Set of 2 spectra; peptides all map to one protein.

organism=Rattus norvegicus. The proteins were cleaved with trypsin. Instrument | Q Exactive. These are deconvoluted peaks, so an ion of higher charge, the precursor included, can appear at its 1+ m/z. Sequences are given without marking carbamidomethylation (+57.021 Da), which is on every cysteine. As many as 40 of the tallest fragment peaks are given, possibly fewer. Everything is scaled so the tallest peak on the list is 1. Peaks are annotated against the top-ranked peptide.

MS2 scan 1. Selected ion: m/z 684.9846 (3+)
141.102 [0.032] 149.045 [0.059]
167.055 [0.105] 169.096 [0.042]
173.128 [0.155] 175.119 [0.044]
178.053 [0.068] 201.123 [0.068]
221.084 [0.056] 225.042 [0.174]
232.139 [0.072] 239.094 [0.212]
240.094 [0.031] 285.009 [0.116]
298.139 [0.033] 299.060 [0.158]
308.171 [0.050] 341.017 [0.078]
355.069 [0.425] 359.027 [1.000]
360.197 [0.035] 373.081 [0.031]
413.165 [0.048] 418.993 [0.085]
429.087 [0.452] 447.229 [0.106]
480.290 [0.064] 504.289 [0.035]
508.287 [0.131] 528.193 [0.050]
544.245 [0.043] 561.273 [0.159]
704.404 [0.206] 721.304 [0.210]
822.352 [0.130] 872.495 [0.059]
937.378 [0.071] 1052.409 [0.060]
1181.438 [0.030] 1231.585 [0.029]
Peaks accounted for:
y1: 175.12
y2: 232.14
y3: 360.20
y4: 447.23
y5: 561.27
y6: 721.30
y7: 822.35
y8: 937.38
y9: 1052.41
y10: 1181.44
b2: 201.12
b5: 508.29
b7: 704.40
b9: 872.50
b12: 1231.59
y5-NH3: 544.25
a2: 173.13
a5: 480.29
int PAE: 298.14
int VAH: 308.17
int PAED: 413.17
int PAEDD: 528.19
Candidates: {"SLVAHPVPAEDDTCNSQGR": "99%"}

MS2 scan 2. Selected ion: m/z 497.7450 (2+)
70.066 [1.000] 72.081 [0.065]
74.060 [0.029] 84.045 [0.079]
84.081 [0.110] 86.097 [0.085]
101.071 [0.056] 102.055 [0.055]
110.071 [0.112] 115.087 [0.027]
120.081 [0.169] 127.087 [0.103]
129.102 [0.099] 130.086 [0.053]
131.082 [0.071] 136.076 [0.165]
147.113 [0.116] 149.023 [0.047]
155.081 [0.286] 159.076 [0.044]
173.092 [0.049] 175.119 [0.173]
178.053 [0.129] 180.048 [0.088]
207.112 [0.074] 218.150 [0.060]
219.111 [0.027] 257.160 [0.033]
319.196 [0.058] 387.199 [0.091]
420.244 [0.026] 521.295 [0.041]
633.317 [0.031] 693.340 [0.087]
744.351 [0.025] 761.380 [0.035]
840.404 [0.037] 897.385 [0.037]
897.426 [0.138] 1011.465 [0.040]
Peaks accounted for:
y1: 147.11
y2: 218.15
y3: 319.20
y4: 420.24
y5: 521.30
y7: 693.34
y8: 840.40
y9: 897.43
b2: 155.08
y1-H2O: 129.10
y1-NH3: 130.09
a2: 127.09
int TA: 173.09
Imm-P: 70.07
Imm-T: 74.06
Imm-K-NH3: 84.08
Imm-F: 120.08
Candidates: {"PGFGDTTTAK": "99%"}

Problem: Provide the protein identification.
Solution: LIM domain and actin-binding protein 1 (Lima1, F1LR10).

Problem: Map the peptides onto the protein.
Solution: SLVAHPVPAEDDTCNSQGR (329-347), PGFGDTTTAK (707-716).

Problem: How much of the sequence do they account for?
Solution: 29 of 755 residues (4%).